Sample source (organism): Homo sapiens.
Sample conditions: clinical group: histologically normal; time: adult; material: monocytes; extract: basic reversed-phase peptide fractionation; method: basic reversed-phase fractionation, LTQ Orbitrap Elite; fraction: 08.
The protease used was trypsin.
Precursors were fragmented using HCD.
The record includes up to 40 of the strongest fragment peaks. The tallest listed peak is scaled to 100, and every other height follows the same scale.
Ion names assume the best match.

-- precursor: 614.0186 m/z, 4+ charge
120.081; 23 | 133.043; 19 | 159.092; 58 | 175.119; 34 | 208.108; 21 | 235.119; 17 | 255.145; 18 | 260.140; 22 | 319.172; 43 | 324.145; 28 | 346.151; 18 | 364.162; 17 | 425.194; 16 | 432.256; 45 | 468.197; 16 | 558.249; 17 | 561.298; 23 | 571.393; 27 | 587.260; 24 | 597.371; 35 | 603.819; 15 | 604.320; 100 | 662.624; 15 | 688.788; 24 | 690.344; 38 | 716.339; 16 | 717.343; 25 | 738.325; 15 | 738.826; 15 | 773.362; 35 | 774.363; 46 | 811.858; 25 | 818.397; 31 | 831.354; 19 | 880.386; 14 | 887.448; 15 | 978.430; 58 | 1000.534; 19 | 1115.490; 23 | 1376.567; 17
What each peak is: 175.119 is y1 +R | 319.172 is y3 +GS | 432.256 is y4 +I | 561.298 is y5 +E | 690.344 is y6 +E | 818.397 is y7 +Q | 1115.490 is y9 +HC[Carbamidomethyl] | 558.249 is y9 2+ | 1376.567 is y11 +C[Carbamidomethyl]T | 688.788 is y11 2+ | 811.858 is y13 2+ +FV | 880.386 is y14 2+ +H | 587.260 is y14 3+ | 662.624 is y16 3+ +PE | 468.197 is b3 +[Carbamyl]-TWH | 831.354 is b6 +PEH | 978.430 is b7 +F | 235.119 is HP internal | 324.145 is WH internal | 346.151 is HPE-H2O internal | 364.162 is HPE internal | 120.081 is immonium F | 133.043 is immonium C(cam) | 159.092 is immonium W
First choice: [Carbamyl]-TWHPEHFVC[Carbamidomethyl]THC[Carbamidomethyl]QEEIGSR (99%)
Mods: carbamylation on the N-terminus, carbamidomethylation on C9 and carbamidomethylation on C12 | Cleavages seen: 12 of 18 | Precursor neutral mass: 2452.045 Da